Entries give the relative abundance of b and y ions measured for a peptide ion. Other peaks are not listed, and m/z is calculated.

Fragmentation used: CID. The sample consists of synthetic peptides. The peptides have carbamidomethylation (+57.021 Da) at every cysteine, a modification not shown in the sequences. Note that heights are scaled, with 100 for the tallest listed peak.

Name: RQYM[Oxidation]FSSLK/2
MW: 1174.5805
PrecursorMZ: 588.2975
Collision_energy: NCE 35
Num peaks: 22
260.197 18 y2
285.167 4 b2
298.136 5 b4++
347.229 18 y3
364.686 1 y6++
371.671 4 b5++
415.187 5 b6++
434.261 16 y4
446.218 1 y7++
448.230 9 b3
458.703 2 b7++
510.247 1 y8++
515.245 3 b8++
581.329 5 y5
595.266 22 b4
728.365 3 y6
742.334 28 b5
829.366 23 b6
891.428 4 y7
916.398 57 b7
1019.487 8 y8
1029.482 100 b8

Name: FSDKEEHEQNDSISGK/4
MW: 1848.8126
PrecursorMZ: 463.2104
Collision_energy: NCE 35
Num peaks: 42
146.087 1 y3++
147.113 2 y1
202.629 4 y4++
204.134 3 y2
235.108 1 b2
239.618 1 b4++
246.145 3 y5++
291.166 80 y3
303.658 2 y6++
304.140 2 b5++
350.135 1 b3
360.680 1 y7++
372.176 1 y10+++
377.496 1 b9+++
404.250 46 y4
415.511 7 b10+++
424.709 1 y8++
437.190 2 b7++
458.204 1 y12+++
482.864 100 b12+++
489.230 1 y9++
491.282 25 y5
500.902 2 y13+++
501.712 1 b8++
539.245 2 y14+++
549.569 7 b14+++
565.741 7 b9++
568.255 3 y15+++
568.576 3 b15+++
606.309 3 y6
607.272 3 b5
622.281 1 y11++
622.763 12 b10++
680.276 22 b11++
720.352 1 y7
723.792 75 b12++
736.315 1 b6
750.850 1 y13++
780.334 4 b13++
808.363 1 y14++
873.374 1 b7
1002.416 1 b8

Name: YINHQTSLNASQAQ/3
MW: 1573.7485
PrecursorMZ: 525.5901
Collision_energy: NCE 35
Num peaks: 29
147.076 1 y1
218.114 8 y2
277.155 3 b2
346.172 3 y3
379.185 3 b6++
391.198 2 b3
422.701 5 b7++
433.204 8 y4
479.243 11 b8++
504.241 38 y5
528.257 1 b4
536.265 3 b9++
571.783 18 b10++
615.299 9 b11++
618.284 12 y6
649.808 8 y12++
656.315 4 b5
679.328 32 b12++
706.350 52 y13++
714.847 100 b13++
731.368 5 y7
757.363 4 b6
818.400 2 y8
844.395 4 b7
919.448 1 y9
957.479 2 b8
1071.522 1 b9
1142.559 1 b10
1229.591 1 b11

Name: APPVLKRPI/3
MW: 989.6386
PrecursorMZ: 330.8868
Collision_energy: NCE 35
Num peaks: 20
132.102 1 y1
169.097 7 b2
193.132 1 y3++
229.155 1 y2
257.179 1 y4++
266.150 1 b3
303.702 1 b6++
313.721 1 y5++
363.255 1 y6++
365.218 1 b4
381.753 1 b7++
385.256 1 y3
411.782 100 y7++
460.308 81 y8++
478.302 1 b5
513.351 1 y4
606.397 1 b6
626.435 1 y5
725.503 1 y6
822.556 1 y7

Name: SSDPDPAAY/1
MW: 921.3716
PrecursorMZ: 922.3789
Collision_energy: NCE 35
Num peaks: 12
290.098 1 b3
324.155 1 y3
387.151 1 b4
421.208 26 y4
502.178 1 b5
536.235 1 y5
599.231 1 b6
633.288 31 y6
670.268 26 b7
741.305 100 b8
748.315 10 y7
835.347 1 y8

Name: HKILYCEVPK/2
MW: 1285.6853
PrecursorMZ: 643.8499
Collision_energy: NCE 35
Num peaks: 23
244.166 26 y2
266.161 17 b2
328.200 1 b5++
343.234 9 y3
379.245 10 b3
398.189 6 y6++
408.215 2 b6++
472.277 19 y4
492.329 6 b4
511.273 2 y8++
522.271 10 b8++
570.797 7 b9++
575.320 32 y9++
632.307 18 y5
655.393 5 b5
795.371 22 y6
815.423 2 b6
908.455 55 y7
944.466 11 b7
1021.539 100 y8
1043.534 59 b8
1140.587 4 b9
1149.634 7 y9

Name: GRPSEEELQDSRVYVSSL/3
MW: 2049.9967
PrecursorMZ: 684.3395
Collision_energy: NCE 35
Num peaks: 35
214.130 1 b2
219.134 2 y2
264.132 1 b5++
306.166 9 y3
311.183 1 b3
393.175 1 b7++
398.215 1 b4
405.234 4 y4
412.237 1 y7++
513.746 1 b9++
527.257 1 b5
568.298 5 y5
571.260 2 b10++
577.296 1 y10++
614.776 1 b11++
633.838 1 y11++
656.300 4 b6
667.366 5 y6
692.826 1 b12++
698.359 1 y12++
742.360 16 b13++
785.342 1 b7
823.892 37 b14++
827.402 1 y14++
873.426 100 b15++
898.427 1 b8
910.499 1 y8
916.942 24 b16++
919.444 1 y16++
960.458 11 b17++
997.495 1 y17++
1025.526 1 y9
1026.485 1 b9
1141.512 1 b10
1153.585 1 y10

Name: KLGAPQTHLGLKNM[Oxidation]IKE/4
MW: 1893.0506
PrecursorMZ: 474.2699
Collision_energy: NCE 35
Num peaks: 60
148.060 3 y1
150.108 1 b3++
195.123 1 y3++
234.152 1 b5++
242.186 5 b2
260.142 1 y6+++
268.641 1 y4++
276.155 4 y2
278.492 1 b8+++
298.182 1 b6++
299.208 1 b3
316.844 1 y8+++
325.663 4 y5++
335.194 1 b10+++
348.706 1 b7++
370.245 3 b4
372.889 1 b11+++
389.239 3 y3
389.710 3 y6++
400.225 4 y10+++
415.587 3 b12+++
417.235 7 b8++
433.908 5 y11+++
446.252 3 y7++
453.602 1 b13+++
467.298 1 b5
474.763 1 y8++
502.288 1 b10++
502.613 1 b14+++
508.945 100 y13+++
531.305 15 y9++
532.624 13 y14+++
536.275 3 y4
540.308 5 b15+++
558.830 4 b11++
595.356 2 b6
599.834 10 y10++
622.877 6 b12++
650.318 16 y5
650.358 16 y11++
696.404 2 b7
714.387 5 y12++
753.417 7 b14++
762.914 40 y13++
778.413 2 y6
798.432 4 y14++
809.958 8 b15++
826.943 12 y15++
833.463 1 b8
874.006 1 b16++
883.485 1 y16++
891.497 1 y7
946.547 1 b9
948.518 1 y8
1003.568 1 b10
1061.602 1 y9
1116.652 1 b11
1198.661 1 y10
1299.709 1 y11
1427.767 1 y12

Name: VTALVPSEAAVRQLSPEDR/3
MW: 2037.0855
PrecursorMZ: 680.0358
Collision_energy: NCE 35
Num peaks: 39
201.123 1 b2
210.098 1 y3++
272.160 2 b3
290.146 1 y2
302.140 1 y5++
385.245 8 b4
419.188 1 y3
484.313 14 b5
500.762 1 y8++
516.241 1 y4
550.296 1 y9++
581.366 1 b6
585.815 1 y10++
603.273 2 y5
621.333 1 y11++
661.875 2 b13++
668.398 3 b7
685.855 1 y12++
716.357 1 y6
718.417 1 b14++
729.371 1 y13++
761.933 1 b15++
777.897 100 y14++
797.440 1 b8
810.459 1 b16++
827.431 28 y15++
844.416 1 y7
868.477 1 b9
883.973 12 y16++
919.492 42 y17++
932.494 1 b18++
939.515 1 b10
1000.517 1 y8
1038.583 1 b11
1099.585 1 y9
1170.623 1 y10
1194.684 1 b12
1241.660 1 y11
1522.859 1 b15

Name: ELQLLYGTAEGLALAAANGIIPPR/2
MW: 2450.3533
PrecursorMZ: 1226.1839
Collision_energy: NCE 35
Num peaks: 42
369.224 100 y3
371.193 3 b3
482.309 23 y4
484.277 3 b4
582.348 5 y12++
595.393 11 y5
597.361 13 b5
638.890 3 y13++
652.414 22 y6
667.401 6 y14++
760.424 9 b6
766.457 17 y7
767.441 21 y16++
817.445 10 b7
837.494 29 y8
846.476 8 y18++
908.531 56 y9
918.493 15 b8
928.007 7 y19++
979.568 40 y10
984.549 13 y20++
989.530 9 b9
1041.091 9 y21++
1092.652 41 y11
1118.573 24 b10
1163.690 59 y12
1175.594 16 b11
1276.774 8 y13
1288.678 34 b12
1333.795 21 y14
1359.715 35 b13
1462.838 18 y15
1472.800 39 b14
1533.875 5 y16
1543.837 41 b15
1614.874 22 b16
1634.922 5 y17
1685.911 18 b17
1691.944 15 y18
1855.007 6 y19
1856.975 4 b19
1970.059 6 b20

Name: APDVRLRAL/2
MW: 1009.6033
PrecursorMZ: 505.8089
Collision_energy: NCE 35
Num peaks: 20
169.097 1 b2
203.139 1 y2
270.150 1 b5++
284.124 1 b3
314.716 1 y5++
359.240 2 y3
364.250 100 y6++
383.193 1 b4
404.743 6 b7++
421.764 13 y7++
440.262 8 b8++
470.290 4 y8++
472.324 3 y4
539.294 1 b5
628.425 1 y5
652.378 1 b6
727.494 1 y6
808.479 1 b7
842.521 1 y7
879.516 1 b8